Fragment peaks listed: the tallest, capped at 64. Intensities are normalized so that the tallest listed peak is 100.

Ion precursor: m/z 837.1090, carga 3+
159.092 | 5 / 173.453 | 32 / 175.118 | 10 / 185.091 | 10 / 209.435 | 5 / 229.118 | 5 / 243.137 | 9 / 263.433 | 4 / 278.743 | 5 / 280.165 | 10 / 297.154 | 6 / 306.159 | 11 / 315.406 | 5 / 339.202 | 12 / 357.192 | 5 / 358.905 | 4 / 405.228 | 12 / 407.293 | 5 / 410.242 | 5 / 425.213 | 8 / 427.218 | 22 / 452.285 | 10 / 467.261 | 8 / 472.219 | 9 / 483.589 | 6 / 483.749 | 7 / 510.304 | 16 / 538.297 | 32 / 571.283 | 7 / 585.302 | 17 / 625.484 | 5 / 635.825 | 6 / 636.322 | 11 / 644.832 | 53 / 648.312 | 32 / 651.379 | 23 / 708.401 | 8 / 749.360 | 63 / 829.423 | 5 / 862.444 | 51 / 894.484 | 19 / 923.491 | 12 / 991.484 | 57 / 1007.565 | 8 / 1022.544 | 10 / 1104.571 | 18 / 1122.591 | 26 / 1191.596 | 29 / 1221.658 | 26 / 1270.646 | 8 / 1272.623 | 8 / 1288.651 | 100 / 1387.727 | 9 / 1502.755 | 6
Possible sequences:
* AGAPAGIIGWIDVPSLELTNEVMR [high, 99%]
PTMs: none; Calculated monoisotopic mass: 2508.3046 Da; Error: +0.2 ppm; Species: [Clostridium] asparagiforme
What each peak is: y1 at 175.118; y2 at 306.159; y3 at 405.228; y5 at 648.312; y6 at 749.360; y7 at 862.444; y8 at 991.484; y9 at 1104.571; y10 at 1191.596; y11 at 1288.651; y11(2+) at 644.832; y12 at 1387.727; y13 at 1502.755; b4 at 297.154; b6 at 425.213; b7 at 538.297; b8 at 651.379; b9 at 708.401; b10 at 894.484; b11 at 1007.565; b12 at 1122.591; b13 at 1221.658; y11-H2O at 1270.646; y11-H2O(2+) at 635.825; y11-NH3(2+) at 636.322; a7 at 510.304; PS internal at 185.091; ID internal at 229.118; PAGI internal at 339.202; IGW internal at 357.192; PSLE internal at 427.218; PAGII internal at 452.285; GWID internal at 472.219; W immonium at 159.092

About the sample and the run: Digestion protease: trypsin. Instrument used: Orbitrap Fusion.